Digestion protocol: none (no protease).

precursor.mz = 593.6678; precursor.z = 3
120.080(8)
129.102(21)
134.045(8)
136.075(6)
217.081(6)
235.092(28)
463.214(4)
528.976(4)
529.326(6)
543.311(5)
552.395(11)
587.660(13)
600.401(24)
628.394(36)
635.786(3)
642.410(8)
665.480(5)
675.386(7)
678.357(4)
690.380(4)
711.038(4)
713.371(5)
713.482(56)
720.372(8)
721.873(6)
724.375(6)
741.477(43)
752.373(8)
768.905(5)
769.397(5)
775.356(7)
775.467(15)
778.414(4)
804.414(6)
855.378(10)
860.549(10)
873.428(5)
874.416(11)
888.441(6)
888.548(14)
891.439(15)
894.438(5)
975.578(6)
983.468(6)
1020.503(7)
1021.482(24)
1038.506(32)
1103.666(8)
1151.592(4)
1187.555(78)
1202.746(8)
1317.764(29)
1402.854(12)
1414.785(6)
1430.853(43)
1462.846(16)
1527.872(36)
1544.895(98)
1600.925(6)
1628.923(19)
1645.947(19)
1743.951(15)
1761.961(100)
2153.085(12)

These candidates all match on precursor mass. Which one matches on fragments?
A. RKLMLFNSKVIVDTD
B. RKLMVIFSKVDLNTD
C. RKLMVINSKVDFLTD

RKLMVIFSKVDLNTD, listed as B. Ion types: b and y; matched: 6 for A, 17 for B and 9 for C.

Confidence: high
Labelled peaks: F immonium at 120.08; y1 at 134.05; y2-H2O at 217.08; y2 at 235.09; b4 at 529.33; parent-H2O+++ at 587.66; a5 at 600.40; b5 at 628.39; a6 at 713.48; b6 at 741.48; y7 at 804.41; a7 at 860.55; y8-H2O at 873.43; y8-NH3 at 874.42; b7 at 888.55; y8 at 891.44; b8 at 975.58; y9-H2O at 1020.50; y9-NH3 at 1021.48; y9 at 1038.51; b9 at 1103.67; y10 at 1151.59; b10 at 1202.75; b11 at 1317.76; a12 at 1402.85; b12 at 1430.85; b13-NH3 at 1527.87; b13 at 1544.90; b14-NH3 at 1628.92; b14 at 1645.95